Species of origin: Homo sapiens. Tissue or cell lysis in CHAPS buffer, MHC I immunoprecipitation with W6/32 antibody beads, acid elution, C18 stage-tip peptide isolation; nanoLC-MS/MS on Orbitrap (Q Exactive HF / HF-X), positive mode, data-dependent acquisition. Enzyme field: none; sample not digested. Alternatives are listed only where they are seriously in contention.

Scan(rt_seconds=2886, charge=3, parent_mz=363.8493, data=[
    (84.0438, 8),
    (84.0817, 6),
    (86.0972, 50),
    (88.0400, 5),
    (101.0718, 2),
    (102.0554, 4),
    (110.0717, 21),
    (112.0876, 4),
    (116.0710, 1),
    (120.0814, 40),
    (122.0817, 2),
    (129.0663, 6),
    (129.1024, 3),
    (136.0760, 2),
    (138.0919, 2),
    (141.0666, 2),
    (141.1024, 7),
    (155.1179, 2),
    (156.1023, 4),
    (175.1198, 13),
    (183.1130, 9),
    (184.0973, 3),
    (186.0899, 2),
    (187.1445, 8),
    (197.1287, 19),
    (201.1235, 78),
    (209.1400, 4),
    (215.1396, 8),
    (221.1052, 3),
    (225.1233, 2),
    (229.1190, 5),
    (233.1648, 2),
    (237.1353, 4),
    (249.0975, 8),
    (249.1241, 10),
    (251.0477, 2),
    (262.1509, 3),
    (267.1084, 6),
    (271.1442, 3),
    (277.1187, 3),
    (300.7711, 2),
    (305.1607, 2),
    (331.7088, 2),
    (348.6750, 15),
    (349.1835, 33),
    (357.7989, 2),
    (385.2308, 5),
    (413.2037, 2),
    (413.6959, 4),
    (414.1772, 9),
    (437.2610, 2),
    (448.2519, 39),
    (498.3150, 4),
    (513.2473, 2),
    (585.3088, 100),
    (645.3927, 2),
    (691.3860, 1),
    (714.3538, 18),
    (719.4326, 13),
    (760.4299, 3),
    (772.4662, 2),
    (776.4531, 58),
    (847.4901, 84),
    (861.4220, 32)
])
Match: DLFEHVSSR, 99%
Molecular formula: C47H72N14O16
Calculated mass: 1088.5251 Da
Precursor error: +0.9 ppm
Explained intensity: 64%
Measured neutral mass: 1088.526 Da
Assignments: [(585.3088, "y(5)"), (201.1235, "a(2)"), (86.0972, "immonium L/I"), (120.0814, "immonium F"), (448.2519, "y(4)"), (349.1835, "y(3)"), (861.4220, "y(7)"), (110.0717, "immonium H"), (714.3538, "y(6)"), (348.6750, "y(6)-H2O 2+"), (175.1198, "y(1)"), (249.1241, "int. FE-CO"), (414.1772, "int. FEH"), (249.0975, "int. EH-H2O"), (84.0438, "immonium E-H2O"), (267.1084, "int. EH"), (88.0400, "a(1)"), (229.1190, "b(2)"), (209.1400, "int. HV-CO"), (112.0876, "immonium R-NH3"), (102.0554, "immonium E"), (237.1353, "int. HV"), (262.1509, "y(2)"), (277.1187, "int. FE"), (513.2473, "int. FEHV")]